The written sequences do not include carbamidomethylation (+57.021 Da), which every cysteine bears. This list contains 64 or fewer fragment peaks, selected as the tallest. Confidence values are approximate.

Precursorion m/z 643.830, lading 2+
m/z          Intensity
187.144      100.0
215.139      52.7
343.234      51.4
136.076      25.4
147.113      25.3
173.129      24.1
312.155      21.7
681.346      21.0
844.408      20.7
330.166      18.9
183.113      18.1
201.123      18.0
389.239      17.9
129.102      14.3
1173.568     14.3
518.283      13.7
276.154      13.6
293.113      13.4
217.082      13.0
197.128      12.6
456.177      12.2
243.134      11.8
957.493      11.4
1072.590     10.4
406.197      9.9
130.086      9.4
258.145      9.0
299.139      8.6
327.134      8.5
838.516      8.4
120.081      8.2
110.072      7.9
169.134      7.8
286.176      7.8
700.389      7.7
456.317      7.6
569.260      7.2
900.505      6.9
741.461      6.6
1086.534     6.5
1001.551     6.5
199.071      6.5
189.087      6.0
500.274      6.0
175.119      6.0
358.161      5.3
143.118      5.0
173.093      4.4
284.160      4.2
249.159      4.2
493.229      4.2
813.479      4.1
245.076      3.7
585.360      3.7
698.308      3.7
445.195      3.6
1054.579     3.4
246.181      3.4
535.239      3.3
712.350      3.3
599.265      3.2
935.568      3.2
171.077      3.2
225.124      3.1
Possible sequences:
#1 ISELYYELEK, probability 0.99
Modifications: none
Intensity explained: 44%
Bond coverage: 9 of 9
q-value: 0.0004
Measured neutral mass: 1285.645 Da
Order not fixed by the main ion series: none
Ions assigned: imm. Y at 136.076, y1 at 147.113, a2 at 173.129, b3-H2O at 312.155, y5 at 681.346, y6 at 844.408, b3 at 330.166, b2-H2O at 183.113, b2 at 201.123, y3 at 389.239, y1-H2O at 129.102, y9 at 1173.568, y4 at 518.283, y2 at 276.154, internal YYE at 456.177, y7 at 957.493, internal ELY at 406.197, y1-NH3 at 130.086, y2-H2O at 258.145, internal ELYY at 569.260, y8 at 1086.534, y4-H2O at 500.274, internal SELY at 493.229, internal YELE at 535.239

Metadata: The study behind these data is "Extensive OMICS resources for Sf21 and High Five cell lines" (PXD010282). The study covers Spodoptera frugiperda and Trichoplusia ni. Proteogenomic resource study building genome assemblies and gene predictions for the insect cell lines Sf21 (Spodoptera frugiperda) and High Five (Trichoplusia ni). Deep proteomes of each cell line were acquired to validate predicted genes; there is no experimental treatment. Conditions of this sample: strain: Sf21; material: cells; extract: tryptic peptides, high pH reversed-phase prefractionated; method: MaxQuant Andromeda peak list, HCD FTMS. The enzyme used for digestion was trypsin. Fragments with a clear isotope pattern were recalculated as singly charged ions.